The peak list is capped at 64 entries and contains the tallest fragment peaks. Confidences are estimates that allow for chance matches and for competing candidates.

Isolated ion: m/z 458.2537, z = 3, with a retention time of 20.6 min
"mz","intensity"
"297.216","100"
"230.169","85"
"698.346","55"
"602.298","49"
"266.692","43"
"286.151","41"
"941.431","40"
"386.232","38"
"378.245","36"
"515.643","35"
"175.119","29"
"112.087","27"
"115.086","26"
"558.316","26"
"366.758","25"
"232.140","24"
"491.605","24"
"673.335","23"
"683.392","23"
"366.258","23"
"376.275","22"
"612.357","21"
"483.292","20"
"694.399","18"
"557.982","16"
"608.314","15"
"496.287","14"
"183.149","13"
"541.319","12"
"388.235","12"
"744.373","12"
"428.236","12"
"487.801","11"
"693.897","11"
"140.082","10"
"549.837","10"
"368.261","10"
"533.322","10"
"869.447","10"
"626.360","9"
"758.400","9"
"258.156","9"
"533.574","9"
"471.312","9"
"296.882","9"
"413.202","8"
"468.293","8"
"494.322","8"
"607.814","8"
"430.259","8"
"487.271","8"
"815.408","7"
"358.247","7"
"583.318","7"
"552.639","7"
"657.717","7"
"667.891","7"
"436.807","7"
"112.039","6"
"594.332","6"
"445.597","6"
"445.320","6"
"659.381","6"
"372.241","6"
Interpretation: [TMT6plex]-AEGDAAALNRR - 99%
Precursor error: -2.1 ppm
Intensity explained: 28%
Bond coverage: 6 of 10
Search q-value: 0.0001
Residues the ladder does not order: A1-G3, L8-R10
Explained peaks:
y_1 175.119
y_7++ 386.232
b_3 487.271
b_4 602.298
b_5 673.335
b_6 744.373
b_7 815.408
y_3-NH3 428.236
y_4-NH3 541.319
y_5-NH3 612.357
y_6-NH3 683.392
imm. R-NH3 112.087
tag ion 230.169

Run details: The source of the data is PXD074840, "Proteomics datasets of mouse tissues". Sample species: Mus musculus. Conditions of this sample: strain: C57BL/6N; sex: male and female mixed in TMT set. The proteins had been digested by trypsin. Acquisition: HCD on Orbitrap Exploris 240.